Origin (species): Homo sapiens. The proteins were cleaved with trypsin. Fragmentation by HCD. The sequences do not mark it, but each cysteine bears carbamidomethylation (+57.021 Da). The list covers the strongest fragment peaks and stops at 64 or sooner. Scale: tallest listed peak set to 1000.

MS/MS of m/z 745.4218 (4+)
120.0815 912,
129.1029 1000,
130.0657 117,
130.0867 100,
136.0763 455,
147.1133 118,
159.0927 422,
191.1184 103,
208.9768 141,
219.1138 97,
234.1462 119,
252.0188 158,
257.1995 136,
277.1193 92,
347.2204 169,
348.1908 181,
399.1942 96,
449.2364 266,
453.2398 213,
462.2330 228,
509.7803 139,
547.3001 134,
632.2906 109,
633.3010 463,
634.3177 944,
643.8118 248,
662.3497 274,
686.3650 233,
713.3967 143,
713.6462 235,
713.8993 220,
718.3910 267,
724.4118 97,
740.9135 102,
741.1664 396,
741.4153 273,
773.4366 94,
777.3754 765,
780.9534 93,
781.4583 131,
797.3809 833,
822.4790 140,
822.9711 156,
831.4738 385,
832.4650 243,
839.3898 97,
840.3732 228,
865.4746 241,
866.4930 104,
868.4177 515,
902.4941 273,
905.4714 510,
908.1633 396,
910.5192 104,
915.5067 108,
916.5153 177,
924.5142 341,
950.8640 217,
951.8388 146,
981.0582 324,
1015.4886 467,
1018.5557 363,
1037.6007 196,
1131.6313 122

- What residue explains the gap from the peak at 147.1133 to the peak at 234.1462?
  The spacing of 87.0329 matches serine (S), whose residue mass is 87.0320.

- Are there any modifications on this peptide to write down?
  Modifications to report: none.

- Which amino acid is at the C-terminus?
  Lysine, i.e. K.

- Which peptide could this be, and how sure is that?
    KKQVFVPYRDSVLTWLLKDSLGGNSK - 99%

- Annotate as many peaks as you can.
  imm(F) (120.0815) | b2(2+) (129.1029) | y1-17 (130.0867) | imm(Y) (136.0763) | y1 (147.1133) | imm(W) (159.0927) | y2 (234.1462) | b2 (257.1995) | y3 (348.1908) | y9(2+) (453.2398) | y5 (462.2330) | y10(2+) (509.7803) | y7 (662.3497) | y25(4+) (713.3967) | y25(4+) iso1 (713.6462) | y25(4+) iso2 (713.8993) | b12(2+) (724.4118) | precursor-18(4+) (740.9135) | precursor-17(4+) (741.1664) | precursor-17(4+) iso1 (741.4153) | y8 (777.3754) | b13(2+) (780.9534) | b13(2+) iso1 (781.4583) | b14-18(2+) (822.4790) | b14-17(2+) (822.9711) | b14(2+) (831.4738) | y23(3+) (865.4746) | y9 (905.4714) | y24(3+) (908.1633) | b15-18(2+) (915.5067) | b15(2+) (924.5142) | y25(3+) (950.8640) | b16(2+) (981.0582) | y10 (1018.5557) | b17(2+) (1037.6007) | y11 (1131.6313)